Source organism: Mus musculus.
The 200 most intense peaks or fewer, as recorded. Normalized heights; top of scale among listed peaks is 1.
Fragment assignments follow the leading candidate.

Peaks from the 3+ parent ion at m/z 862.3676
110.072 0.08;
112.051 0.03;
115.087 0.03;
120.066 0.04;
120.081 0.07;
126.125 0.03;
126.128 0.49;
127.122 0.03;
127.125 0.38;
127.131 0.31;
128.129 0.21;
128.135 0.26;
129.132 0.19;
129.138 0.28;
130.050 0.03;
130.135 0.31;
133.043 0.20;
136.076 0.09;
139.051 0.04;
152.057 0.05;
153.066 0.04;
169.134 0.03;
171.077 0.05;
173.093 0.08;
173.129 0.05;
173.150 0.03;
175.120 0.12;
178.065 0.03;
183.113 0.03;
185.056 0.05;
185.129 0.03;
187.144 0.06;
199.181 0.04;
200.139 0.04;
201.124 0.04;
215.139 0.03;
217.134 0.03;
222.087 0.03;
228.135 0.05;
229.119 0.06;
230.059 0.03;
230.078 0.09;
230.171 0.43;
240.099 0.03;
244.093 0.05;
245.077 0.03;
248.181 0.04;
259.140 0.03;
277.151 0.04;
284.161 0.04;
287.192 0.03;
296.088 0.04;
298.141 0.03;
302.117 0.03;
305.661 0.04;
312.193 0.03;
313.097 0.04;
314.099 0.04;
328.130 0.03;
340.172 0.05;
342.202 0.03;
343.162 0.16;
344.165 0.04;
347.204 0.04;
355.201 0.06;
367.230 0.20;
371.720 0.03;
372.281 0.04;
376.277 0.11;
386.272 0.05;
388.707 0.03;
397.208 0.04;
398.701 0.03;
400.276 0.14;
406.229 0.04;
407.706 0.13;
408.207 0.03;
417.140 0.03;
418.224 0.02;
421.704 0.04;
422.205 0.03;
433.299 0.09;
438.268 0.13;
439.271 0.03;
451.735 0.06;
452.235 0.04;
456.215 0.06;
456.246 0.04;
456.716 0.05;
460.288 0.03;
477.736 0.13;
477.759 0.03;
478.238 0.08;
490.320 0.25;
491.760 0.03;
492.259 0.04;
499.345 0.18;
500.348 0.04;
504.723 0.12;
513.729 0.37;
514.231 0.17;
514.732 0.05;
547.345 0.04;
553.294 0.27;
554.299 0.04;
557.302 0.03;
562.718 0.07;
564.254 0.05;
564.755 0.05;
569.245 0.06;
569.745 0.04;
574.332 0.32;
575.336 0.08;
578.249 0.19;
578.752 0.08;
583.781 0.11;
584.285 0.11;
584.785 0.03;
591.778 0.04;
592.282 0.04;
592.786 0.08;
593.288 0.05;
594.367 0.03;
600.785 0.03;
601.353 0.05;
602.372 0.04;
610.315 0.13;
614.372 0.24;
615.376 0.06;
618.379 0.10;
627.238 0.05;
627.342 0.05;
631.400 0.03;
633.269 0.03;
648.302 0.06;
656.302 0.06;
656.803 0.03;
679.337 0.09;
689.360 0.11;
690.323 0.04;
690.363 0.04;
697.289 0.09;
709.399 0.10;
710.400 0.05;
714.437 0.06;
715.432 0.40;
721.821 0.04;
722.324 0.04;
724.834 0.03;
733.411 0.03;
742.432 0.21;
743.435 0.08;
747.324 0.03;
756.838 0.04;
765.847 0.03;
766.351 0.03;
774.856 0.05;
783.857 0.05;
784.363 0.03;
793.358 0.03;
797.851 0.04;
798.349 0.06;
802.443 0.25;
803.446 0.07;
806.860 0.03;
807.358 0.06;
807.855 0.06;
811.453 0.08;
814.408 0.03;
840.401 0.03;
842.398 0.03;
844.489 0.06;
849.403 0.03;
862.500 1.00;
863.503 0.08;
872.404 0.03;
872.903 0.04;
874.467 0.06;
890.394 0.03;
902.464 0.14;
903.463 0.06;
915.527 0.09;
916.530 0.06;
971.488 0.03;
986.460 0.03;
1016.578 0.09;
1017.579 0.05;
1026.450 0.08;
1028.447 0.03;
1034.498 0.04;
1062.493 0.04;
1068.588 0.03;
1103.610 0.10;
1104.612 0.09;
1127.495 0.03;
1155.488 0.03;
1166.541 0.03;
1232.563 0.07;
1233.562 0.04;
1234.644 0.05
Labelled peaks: 175.12 = y1 +R, 347.20 = y3 +AT, 460.29 = y4 +L, 574.33 = y5 +N, 689.36 = y6 +D, 802.44 = y7 +L, 915.53 = y8 +I, 1016.58 = y9 +T, 1103.61 = y10 +S, 367.23 = b1 +(tmt)-H, 438.27 = b2 +A, 553.29 = b3 +D, 277.15 = b3 2+, 610.32 = b4 +G, 305.66 = b4 2+, 259.14 = y2-NH3, 557.30 = y5-NH3, 679.34 = b5-H3PO4, 340.17 = b5-H3PO4 2+, 244.09 = int(ADG), 342.20 = int(ILD), 343.16 = int(LDN), 456.25 = int(ILDN), 110.07 = H immonium, 120.08 = F immonium, 230.17 = whole tag, 126.13 = reporter ion, 126.13 = reporter ion, 127.12 = reporter ion, 127.13 = reporter ion, 127.13 = reporter ion, 128.13 = reporter ion, 128.14 = reporter ion, 129.13 = reporter ion, 129.14 = reporter ion, 130.14 = reporter ion, 344.17 = int(LDN) isotope, 439.27 = b2 isotope, 554.30 = b3 isotope, 575.34 = y5 isotope, 690.36 = y6 isotope, 803.45 = y7 isotope, 916.53 = y8 isotope, 1017.58 = y9 isotope, 1104.61 = y10 isotope
Candidate: (tmt)-HADGS(ph)FS(ph)DEM(ox)STILDNLATR - fairly high; or (tmt)-HADGS(ph)FSDEM(ox)S(ph)TILDNLATR - very low
Mods: a TMT 6/10/11-plex tag on the N-terminus, phosphorylation on S5, phosphorylation on S7 and oxidation on M10
Formula: C98[13C]4H164N27[15N]O44P2S
Calculated mass: 2584.0757 Da
Mass error: +2.0 ppm
Matched intensity: 37%
Protein match: Pro-glucagon (Gcg, P55095)
Precursor neutral mass: 2584.081 Da
Residues whose order the peaks leave open: S5-M10, A18-T19